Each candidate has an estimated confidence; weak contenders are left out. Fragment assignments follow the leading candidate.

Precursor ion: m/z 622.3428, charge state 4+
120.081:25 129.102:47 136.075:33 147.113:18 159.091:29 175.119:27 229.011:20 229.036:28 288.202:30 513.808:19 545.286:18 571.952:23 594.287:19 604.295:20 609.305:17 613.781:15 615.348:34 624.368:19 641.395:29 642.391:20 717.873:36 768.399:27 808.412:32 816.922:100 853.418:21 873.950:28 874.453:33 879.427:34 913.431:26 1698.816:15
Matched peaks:
ion	m/z
y1 +R	175.119
y2 +I	288.202
y5 +TPE	615.348
y12^2	717.873
y13^2 +T	768.399
y14^2 +P	816.922
y15^2 +N	873.950
b6	641.395
y14-NH3^2	808.412
b6-NH3	624.368
y15^2 isotope	874.453
Possible identities:
1. KISVVNVNPTNIRPHSDTPEIR	90%
Molecular formula: C107H180N34O34 | Precursor mass error: +0.8 ppm | Share of listed intensity explained: 47% | Bonds covered: 8 of 21 | Species: Homo sapiens

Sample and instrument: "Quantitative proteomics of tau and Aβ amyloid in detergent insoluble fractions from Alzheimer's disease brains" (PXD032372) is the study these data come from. The sample was prepared from Homo sapiens. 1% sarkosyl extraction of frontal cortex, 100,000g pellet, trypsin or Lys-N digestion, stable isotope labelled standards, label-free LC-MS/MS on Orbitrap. Sample details: material: frontal cortex; clinical group: Alzheimer's disease. The sample was digested using trypsin. MS/MS on Orbitrap Eclipse, fragmentation by HCD.